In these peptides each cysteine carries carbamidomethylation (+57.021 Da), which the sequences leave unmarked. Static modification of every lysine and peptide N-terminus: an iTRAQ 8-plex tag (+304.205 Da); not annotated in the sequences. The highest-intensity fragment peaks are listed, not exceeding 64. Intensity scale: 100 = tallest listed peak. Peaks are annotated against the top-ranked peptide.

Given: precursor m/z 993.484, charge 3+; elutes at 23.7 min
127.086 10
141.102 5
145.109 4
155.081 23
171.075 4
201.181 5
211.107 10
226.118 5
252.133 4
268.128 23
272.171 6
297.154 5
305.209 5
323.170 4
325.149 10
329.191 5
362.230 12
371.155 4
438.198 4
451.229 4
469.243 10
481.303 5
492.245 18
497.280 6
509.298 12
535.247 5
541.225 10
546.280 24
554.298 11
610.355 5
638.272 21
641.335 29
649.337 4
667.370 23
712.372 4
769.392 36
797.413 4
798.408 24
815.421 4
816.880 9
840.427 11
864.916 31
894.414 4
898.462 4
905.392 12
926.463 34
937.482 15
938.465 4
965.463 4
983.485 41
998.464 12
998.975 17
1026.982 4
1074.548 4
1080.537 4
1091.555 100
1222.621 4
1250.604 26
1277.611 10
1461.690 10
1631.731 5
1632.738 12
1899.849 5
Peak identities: 272.171 y(2) +PR, 329.191 y(3) +G, 497.280 y(5) +PA, 554.298 y(6) +G, 641.335 y(7) +S, 712.372 y(8) +A, 769.392 y(9) +G, 840.427 y(10) +A, 937.482 y(11) +P, 469.243 y(11)^2, 1091.555 y(13) +PG, 546.280 y(13)^2, 1277.611 y(15) +GE, 1461.690 y(17) +PS, 864.916 y(20)^2 +PP[+15.9949]G, 998.464 y(23)^2 +PP[+15.9949]G, 1026.982 y(24)^2 +G, 362.230 b(1) +G, 509.298 b(2) +F, 610.355 b(3) +T, 667.370 b(4) +G, 798.408 b(5) +M, 926.463 b(6) +Q, 983.485 b(7) +G, 1080.537 b(8) +P, 1250.604 b(10) +P[+15.9949]G, 965.463 b(7)-18, 481.303 a(2), 127.086 GP-28 internal, 155.081 GP internal, 171.075 P[+15.9949]G internal, 211.107 PP[+15.9949] internal, 226.118 GPA internal, 252.133 PGP internal, 268.128 GPP[+15.9949] internal, 297.154 PAGA internal, 323.170 PGPA internal, 325.149 GPP[+15.9949]G internal, 371.155 PSGE internal, 438.198 P[+15.9949]GPP[+15.9949]G internal, 451.229 PGPAGA internal, 535.247 PP[+15.9949]GPP[+15.9949]G internal, 541.225 P[+15.9949]GPSGE internal, 305.209 cleaved tag, 998.975 y(23)^2 iso1
Shortlist:
- GFTGMQGPP[+15.9949]GPP[+15.9949]GPSGEPGPAGASGPAGPR - fair, 70%
Precursor neutral mass: 2977.430 Da

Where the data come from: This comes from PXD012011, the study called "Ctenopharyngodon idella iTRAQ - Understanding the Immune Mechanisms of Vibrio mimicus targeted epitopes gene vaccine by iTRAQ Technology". Species: Ctenopharyngodon idella. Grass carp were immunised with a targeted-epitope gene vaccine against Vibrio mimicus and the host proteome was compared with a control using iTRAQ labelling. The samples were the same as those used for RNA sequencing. Protein extraction, trypsin digestion, iTRAQ 8-plex labelling (119, 121), strong cation exchange fractionation into 12 fractions, C18 desalting, nano-LC-MS/MS. Protein digestion was performed with trypsin. Spectra from Q Exactive.